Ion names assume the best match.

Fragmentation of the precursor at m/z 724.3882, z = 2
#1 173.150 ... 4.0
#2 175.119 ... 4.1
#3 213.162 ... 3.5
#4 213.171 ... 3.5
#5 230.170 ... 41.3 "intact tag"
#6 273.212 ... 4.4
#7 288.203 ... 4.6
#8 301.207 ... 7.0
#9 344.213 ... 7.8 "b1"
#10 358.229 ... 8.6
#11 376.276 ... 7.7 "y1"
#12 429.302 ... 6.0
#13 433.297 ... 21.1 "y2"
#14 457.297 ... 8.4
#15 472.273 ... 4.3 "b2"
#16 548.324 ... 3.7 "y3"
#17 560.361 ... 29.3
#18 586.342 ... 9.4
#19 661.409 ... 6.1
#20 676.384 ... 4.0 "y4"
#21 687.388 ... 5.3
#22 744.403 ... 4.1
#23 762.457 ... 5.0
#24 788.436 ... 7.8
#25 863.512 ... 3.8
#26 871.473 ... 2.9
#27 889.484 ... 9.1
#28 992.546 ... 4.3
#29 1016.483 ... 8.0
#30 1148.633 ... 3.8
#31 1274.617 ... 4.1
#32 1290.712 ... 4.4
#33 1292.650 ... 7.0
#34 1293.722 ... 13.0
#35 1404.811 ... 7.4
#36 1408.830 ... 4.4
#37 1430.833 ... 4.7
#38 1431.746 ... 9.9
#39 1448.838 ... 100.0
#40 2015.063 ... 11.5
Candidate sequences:
1. (tmt)-NQNWQDGK(tmt) (0.90)
Modifications: a TMT 6/10/11-plex tag on the N-terminus and a TMT 6/10/11-plex tag on K8; Calculated monoisotopic mass: 1446.7621 Da; Precursor mass error: -0.2 ppm; Intensity explained: 22%; Precursor neutral mass: 1446.762 Da; Residues whose order the peaks leave open: N3-W4

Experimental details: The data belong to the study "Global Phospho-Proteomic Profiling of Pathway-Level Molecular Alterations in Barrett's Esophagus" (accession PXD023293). Source species: Homo sapiens. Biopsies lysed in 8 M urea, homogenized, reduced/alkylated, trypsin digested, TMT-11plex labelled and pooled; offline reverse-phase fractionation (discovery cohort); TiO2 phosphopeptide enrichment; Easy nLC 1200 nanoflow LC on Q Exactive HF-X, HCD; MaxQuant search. The sample: material: esophageal biopsy; multiplexed: Barrett's esophagus, paired adjacent normal and non-Barrett's control biopsies. Proteins were proteolysed with trypsin. For these measurements the instrument was Q Exactive HF-X. Charge deconvolution was applied to those fragments whose charge was readable.